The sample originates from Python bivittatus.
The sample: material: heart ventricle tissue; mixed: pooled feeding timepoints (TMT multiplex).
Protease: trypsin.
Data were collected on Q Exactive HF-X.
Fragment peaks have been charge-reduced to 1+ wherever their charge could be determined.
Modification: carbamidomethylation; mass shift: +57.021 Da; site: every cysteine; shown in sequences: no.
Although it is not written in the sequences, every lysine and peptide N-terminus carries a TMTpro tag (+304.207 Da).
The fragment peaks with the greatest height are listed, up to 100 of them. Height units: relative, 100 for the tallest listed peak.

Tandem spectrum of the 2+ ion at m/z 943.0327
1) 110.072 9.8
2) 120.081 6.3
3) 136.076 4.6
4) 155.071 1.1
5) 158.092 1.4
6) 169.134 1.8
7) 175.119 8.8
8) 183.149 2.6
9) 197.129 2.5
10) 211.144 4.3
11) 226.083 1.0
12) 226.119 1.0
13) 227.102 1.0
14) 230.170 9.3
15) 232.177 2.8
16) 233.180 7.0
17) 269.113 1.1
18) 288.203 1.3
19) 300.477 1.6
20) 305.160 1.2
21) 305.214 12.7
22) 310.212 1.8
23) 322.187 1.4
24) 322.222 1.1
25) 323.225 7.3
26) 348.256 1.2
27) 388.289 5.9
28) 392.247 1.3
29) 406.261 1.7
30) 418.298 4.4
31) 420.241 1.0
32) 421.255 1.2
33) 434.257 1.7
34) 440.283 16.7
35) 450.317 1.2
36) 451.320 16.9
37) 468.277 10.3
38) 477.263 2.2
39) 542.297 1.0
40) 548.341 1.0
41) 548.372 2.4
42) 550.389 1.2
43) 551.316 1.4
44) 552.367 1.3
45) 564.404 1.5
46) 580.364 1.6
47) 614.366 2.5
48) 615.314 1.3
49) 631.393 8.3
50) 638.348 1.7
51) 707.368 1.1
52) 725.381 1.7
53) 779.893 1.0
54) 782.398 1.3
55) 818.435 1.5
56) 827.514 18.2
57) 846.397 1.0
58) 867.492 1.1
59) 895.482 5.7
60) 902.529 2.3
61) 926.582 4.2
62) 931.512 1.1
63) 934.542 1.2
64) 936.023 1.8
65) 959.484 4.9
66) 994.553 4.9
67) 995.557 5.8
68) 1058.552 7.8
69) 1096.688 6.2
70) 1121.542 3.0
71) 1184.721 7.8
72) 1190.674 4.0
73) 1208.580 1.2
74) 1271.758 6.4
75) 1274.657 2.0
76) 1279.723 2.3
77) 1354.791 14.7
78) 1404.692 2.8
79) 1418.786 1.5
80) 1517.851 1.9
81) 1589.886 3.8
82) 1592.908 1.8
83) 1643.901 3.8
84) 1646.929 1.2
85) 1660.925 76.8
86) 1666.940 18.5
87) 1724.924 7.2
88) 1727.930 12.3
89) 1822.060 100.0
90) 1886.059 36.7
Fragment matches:
- 827.514: y7
- 440.283: a1
- 305.214: whole tag
- 468.277: b1
- 175.119: y1
- 631.393: y5
- 1058.552: b7
- 120.081: imm F
- 1096.688: y10
- 995.557: b7-CH4SO M+1
- 895.482: b6-CH4SO
- 994.553: b7-CH4SO
- 959.484: b6
- 136.076: imm Y
- 926.582: y8
- 1190.674: b9-CH4SO
- 614.366: y5-NH3
- 638.348: b3-CH4SO
- 725.381: b4-CH4SO
- 322.187: y2
- 551.316: b2-CH4SO
- 158.092: y1-NH3
- 615.314: b2
- 782.398: b5-CH4SO
- 305.160: y2-NH3
- 421.255: y3
- 846.397: b5
Proposed peptide: YM(+15.99)SSGLVPVPIVFR
Certainty: 99%
Formula: C82[13C]7H142N18[15N]2O22S; Calculated monoisotopic mass: 1884.0504 Da; Matched intensity: 26%; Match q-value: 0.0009; Species: Python bivittatus; Measured neutral mass: 1884.051 Da; Specificity: one end was not made by the enzyme